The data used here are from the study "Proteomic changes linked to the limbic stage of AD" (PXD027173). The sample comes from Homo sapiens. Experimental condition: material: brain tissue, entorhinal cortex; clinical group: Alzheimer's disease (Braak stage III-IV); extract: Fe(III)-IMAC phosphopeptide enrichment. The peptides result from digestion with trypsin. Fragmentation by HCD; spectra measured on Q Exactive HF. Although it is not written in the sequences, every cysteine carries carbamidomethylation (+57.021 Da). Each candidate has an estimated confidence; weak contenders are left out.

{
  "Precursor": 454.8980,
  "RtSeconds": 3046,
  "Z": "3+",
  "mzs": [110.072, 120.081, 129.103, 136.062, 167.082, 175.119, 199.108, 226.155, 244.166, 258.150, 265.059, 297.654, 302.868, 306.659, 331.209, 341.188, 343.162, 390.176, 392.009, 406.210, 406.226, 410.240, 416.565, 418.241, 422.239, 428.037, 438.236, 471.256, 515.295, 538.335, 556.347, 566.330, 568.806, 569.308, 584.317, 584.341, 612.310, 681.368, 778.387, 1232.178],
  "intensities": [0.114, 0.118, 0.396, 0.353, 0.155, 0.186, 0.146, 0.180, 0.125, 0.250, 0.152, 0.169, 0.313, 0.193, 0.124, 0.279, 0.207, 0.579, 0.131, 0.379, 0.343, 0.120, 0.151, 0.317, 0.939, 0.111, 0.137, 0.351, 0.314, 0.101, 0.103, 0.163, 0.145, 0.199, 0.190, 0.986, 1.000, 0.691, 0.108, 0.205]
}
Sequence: KPTGSLPS[Phospho]PSGVR
Chance of being right: 99%
Molecular formula: C55H96N17O21P | Theoretical neutral mass: 1361.6704 Da | Error: +1.3 ppm | Precursor neutral mass: 1361.672 Da
Labelled peaks: {"y1": 175.119, "internal PT": 199.108, "b2": 226.155, "y5++": 258.150, "internal PS[Phospho]": 265.059, "y3": 331.209, "y7-H3PO4++": 341.188, "internal PTGS": 343.162, "y7++": 390.176, "y4": 418.241, "precursor-H3PO4+++": 422.239, "b5": 471.256, "y5": 515.295, "a6": 556.347, "b6-H2O": 566.330, "y12-H3PO4++": 568.806, "y12-H3PO4++ M+1": 569.308, "y6-H3PO4": 584.317, "b6": 584.341, "y7-H3PO4": 681.368}